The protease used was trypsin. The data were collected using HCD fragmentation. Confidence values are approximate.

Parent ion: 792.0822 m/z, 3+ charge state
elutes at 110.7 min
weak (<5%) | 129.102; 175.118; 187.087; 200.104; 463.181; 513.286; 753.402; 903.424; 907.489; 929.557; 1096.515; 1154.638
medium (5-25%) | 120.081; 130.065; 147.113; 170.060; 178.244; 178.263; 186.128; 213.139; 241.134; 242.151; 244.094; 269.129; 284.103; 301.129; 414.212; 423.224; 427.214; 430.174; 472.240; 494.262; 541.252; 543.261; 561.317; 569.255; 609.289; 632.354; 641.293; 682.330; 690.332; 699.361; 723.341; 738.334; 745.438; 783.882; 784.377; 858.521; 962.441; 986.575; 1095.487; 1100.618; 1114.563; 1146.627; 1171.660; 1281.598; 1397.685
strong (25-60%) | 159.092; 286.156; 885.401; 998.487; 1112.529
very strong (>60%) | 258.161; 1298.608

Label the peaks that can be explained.
175.12 [y1 +R], 561.32 [y4 +SLW], 632.35 [y5 +A], 745.44 [y6 +I], 858.52 [y7 +L], 929.56 [y8 +A], 986.58 [y9 +G], 1100.62 [y10 +N], 1171.66 [y11 +A], 244.09 [b2 +QD], 430.17 [b3 +W], 543.26 [b4 +I], 690.33 [b5 +F], 962.44 [b8 +SGQ], 1154.64 [y11-NH3], 907.49 [y17-H2O++], 242.15 [GAL internal], 120.08 [imm. F], 159.09 [imm. W]

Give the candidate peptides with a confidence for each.
QDWIFSGQLQANGALIASLWR
Match confidence: 0.98

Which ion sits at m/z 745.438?
m/z: 745.438 | Ion: y6 | Description: the last 6 residues (IASLWR), charge 1+

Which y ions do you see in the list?
y1, y4, y5, y6, y7, y8, y9, y10 and y11.

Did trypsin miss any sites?
The peptide contains none.

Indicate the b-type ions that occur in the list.
b2, b3, b4, b5 and b8.